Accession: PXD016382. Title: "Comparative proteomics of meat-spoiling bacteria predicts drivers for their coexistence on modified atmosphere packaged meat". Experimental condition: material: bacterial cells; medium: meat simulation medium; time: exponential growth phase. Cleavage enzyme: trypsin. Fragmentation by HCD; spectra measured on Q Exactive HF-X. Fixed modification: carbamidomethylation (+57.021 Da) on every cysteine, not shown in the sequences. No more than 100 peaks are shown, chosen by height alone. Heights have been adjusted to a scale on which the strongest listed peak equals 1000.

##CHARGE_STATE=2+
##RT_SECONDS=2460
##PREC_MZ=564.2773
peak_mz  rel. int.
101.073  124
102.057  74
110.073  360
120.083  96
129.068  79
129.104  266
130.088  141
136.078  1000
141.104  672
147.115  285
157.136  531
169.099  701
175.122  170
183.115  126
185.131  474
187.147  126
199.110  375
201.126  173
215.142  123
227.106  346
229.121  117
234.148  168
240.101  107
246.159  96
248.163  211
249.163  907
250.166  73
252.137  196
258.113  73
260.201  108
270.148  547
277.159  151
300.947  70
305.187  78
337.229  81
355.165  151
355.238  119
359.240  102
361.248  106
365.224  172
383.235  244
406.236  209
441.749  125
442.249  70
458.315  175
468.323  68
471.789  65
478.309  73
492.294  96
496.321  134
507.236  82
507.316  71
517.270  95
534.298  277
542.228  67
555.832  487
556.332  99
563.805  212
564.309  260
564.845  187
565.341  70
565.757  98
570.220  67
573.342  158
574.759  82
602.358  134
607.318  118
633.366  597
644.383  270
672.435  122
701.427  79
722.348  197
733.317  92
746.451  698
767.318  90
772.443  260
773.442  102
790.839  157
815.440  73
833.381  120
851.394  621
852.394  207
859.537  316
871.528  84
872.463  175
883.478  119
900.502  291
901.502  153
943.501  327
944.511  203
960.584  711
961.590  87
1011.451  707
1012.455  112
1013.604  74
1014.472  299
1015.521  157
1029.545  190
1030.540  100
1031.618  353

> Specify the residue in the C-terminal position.
K = lysine.

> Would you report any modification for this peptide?
No, none to report.

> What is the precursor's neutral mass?
M = (m/z − 1.00728) × 2 = 1126.540 Da.

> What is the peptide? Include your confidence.
LYEDDMLTK
Estimated confidence: 99%

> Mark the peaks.
102.06 is Imm-E; 129.10 is y1-H2O; 130.09 is y1-NH3; 136.08 is Imm-Y; 147.12 is y1; 248.16 is y2; 249.16 is a2; 250.17 is a2 isotope; 277.16 is b2; 361.25 is y3; 492.29 is y4; 607.32 is y5; 722.35 is y6; 833.38 is y7-H2O; 851.39 is y7; 852.39 is y7 isotope